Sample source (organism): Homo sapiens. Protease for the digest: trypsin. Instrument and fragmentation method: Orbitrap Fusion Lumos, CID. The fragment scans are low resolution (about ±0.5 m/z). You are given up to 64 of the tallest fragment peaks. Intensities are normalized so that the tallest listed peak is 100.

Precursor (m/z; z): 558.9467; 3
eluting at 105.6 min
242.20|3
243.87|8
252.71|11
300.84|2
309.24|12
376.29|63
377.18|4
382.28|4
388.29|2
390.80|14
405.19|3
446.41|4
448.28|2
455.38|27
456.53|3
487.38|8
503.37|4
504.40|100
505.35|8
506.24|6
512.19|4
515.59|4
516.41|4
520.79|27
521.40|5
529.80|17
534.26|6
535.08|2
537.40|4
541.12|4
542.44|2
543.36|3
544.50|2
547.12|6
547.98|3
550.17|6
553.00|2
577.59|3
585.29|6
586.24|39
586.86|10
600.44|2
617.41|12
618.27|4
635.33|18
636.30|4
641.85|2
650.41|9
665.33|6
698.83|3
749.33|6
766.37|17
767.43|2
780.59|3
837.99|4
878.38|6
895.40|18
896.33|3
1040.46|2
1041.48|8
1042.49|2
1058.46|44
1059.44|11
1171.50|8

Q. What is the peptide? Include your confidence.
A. {"YDNLEMEYLQK(+229.16)": "very high, 99%"}

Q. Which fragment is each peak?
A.
- 252.71: y2++
- 309.24: y3++ or b5-H2O++
- 376.29: y1
- 377.18: y1 isotope
- 390.80: y4++
- 448.28: b7++
- 455.38: y5++
- 487.38: y2-NH3
- 504.40: y2
- 505.35: y2 isotope
- 520.79: y6++ or b8-H2O++
- 529.80: b8++
- 585.29: y7++
- 586.24: b9++
- 600.44: y3-NH3
- 617.41: y3
- 635.33: b5
- 636.30: b5 isotope
- 650.41: b10++
- 698.83: y9++
- 749.33: b6-NH3
- 766.37: b6
- 767.43: b6 isotope
- 780.59: y4
- 878.38: b7-NH3
- 895.40: b7
- 896.33: b7 isotope
- 1058.46: b8
- 1059.44: b8 isotope
- 1171.50: b9

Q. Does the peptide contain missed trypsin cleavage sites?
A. No missed cleavages.

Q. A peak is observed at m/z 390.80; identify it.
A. Ion y4++ is the peak at m/z 390.80: the last 4 residues (YLQK), charge 2+.

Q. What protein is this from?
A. Nuclear pore complex protein Nup133 (NUP133, Q8WUM0), residues 832 to 842.